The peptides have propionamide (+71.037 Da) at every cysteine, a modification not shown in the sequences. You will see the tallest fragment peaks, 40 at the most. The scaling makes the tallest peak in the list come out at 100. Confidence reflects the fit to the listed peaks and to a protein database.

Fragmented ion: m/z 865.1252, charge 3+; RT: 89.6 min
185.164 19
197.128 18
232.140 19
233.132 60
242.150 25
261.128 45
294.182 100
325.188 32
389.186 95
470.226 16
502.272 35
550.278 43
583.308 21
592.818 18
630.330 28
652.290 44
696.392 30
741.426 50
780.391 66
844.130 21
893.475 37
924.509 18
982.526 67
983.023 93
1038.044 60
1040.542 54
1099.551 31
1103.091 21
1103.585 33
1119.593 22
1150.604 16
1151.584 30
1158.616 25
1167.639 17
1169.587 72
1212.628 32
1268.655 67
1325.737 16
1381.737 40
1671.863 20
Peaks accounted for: [(294.18, "y2"), (652.29, "y5"), (780.39, "y6"), (893.48, "y7"), (1040.54, "y8"), (1169.59, "y9"), (1268.66, "y10"), (1381.74, "y11"), (982.53, "y16^2"), (1103.09, "y18^2"), (261.13, "b2"), (389.19, "b3"), (502.27, "b4"), (630.33, "b5"), (1099.55, "b9"), (550.28, "b9^2"), (1212.63, "b10"), (1150.60, "b19^2"), (1151.58, "y9-H2O"), (1038.04, "y17-NH3^2"), (1158.62, "y19-NH3^2"), (197.13, "b2-CH4SO"), (325.19, "b3-CH4SO"), (233.13, "a2"), (242.15, "internal LQ"), (470.23, "internal PEKD"), (583.31, "internal PEKDI"), (696.39, "internal PEKDII"), (983.02, "y16^2 M+1"), (1103.59, "y18^2 M+1")]
Sequences that fit:
- M[+15.9949]LQIQPEKDIIVEFIKNEDFK (99%)
PTMs: oxidation on M1
Cleavages seen: 13 of 20
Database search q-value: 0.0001
Protein: Pre-mRNA-splicing factor 38A (PRPF38A, Q8NAV1)
Residues: 77-97
Species: Homo sapiens
Measured neutral mass: 2592.354 Da
Order taken from the database: M1-L2, P6-D9, N17-D19, F20-K21

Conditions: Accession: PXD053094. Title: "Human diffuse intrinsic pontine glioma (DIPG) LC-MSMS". The biological material was derived from Homo sapiens. The study examines how H3.3K27M oncohistones drive CREB5/ID1 expression to sustain stem-like states in diffuse intrinsic pontine glioma cells, and how CREB5 cooperates with BRG1. Flag-tag immunoprecipitation coupled with mass spectrometry was used to identify interaction partners of a Flag-tagged bait, compared with an empty-vector control. Whole-cell lysates of DIPG cells immunoprecipitated with anti-Flag affinity gel, eluates run on SDS-PAGE, Coomassie-stained bands excised, in-gel digested and analysed by LC-MS/MS on a Q Exactive HF; database search against human UniProt at 1% FDR. Sample conditions: material: anti-Flag immunoprecipitate from whole-cell lysate; extract: Flag affinity pull-down, SDS-PAGE gel bands. The protein sample was treated with trypsin for digestion. Data were collected with HCD fragmentation on Q Exactive HF.